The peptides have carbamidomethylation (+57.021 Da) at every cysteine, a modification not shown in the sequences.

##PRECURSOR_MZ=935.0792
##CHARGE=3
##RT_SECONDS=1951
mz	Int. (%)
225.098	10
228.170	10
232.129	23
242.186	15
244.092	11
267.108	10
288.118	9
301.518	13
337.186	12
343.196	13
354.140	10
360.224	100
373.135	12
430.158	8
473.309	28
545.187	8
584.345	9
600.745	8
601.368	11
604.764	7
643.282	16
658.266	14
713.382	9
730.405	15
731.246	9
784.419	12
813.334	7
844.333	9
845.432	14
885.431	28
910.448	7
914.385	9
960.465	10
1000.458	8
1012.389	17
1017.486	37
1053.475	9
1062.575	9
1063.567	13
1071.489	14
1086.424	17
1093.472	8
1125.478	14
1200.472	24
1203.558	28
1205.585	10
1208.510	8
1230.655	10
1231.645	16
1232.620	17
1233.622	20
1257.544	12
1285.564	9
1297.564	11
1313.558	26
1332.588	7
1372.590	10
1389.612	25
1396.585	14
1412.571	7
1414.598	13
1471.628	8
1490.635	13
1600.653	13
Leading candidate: STDGSVEHTGDNLTGEGEGDDEQIKVN
Match confidence: 99%
Precursor mass error: +3.3 ppm | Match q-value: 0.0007
Peak annotations: y3 at 360.224, y9 at 1017.486, y11 at 1203.558, y4 at 473.309, b13 at 1313.558, y13 at 1389.612, b12 at 1200.472, y2 at 232.129, b11 at 1086.424, int. IK at 242.186, y6 at 730.405, y7 at 845.432, b14-H2O at 1396.585, b7-H2O at 658.266, b16 at 1600.653, y14 at 1490.635, b14 at 1414.598, y3-NH3 at 343.196, int. DEQ at 373.135, y5 at 601.368, int. GEG at 244.092, int. KV at 228.170, int. EH at 267.108, y13-NH3 at 1372.590, y8 at 960.465, y5-NH3 at 584.345, b9 at 914.385, y6-NH3 at 713.382, a13 at 1285.564, int. TGE at 288.118, y9-NH3 at 1000.458, b15 at 1471.628, b12++ at 600.745, b5-H2O at 430.158, b8 at 813.334, y12 at 1332.588

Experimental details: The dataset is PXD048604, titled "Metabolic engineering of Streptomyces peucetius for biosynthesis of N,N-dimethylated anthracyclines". Sample origin: Streptomyces peucetius subsp. caesius. The proteins were cleaved with trypsin. Mass spectrometer Q Exactive HF, fragmentation HCD.